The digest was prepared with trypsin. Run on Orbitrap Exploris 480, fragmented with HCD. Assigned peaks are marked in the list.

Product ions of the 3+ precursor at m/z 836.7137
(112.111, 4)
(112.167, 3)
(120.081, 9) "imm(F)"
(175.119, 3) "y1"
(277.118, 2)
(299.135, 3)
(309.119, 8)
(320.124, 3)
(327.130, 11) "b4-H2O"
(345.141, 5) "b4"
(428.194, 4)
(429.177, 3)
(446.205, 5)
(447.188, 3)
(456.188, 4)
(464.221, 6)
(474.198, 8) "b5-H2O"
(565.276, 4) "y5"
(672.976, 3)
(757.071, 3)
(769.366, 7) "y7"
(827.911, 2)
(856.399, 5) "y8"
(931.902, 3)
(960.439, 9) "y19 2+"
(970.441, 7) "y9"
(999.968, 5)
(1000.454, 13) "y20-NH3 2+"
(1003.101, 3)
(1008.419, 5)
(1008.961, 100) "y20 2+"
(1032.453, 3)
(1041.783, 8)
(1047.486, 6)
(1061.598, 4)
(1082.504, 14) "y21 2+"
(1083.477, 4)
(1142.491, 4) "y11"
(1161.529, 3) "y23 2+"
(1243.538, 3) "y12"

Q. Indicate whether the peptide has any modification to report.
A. No, none.

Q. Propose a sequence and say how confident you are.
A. EGGTFPGGGRYSVTGDNSGFTGTMR
ID confidence: 99%
Also possible: none

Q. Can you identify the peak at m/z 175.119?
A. m/z 175.119 is due to y1, that is, the last residue (R), charge 1+.

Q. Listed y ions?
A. y1, y5, y7, y8, y9, y11, y12, y19, y20, y21 and y23.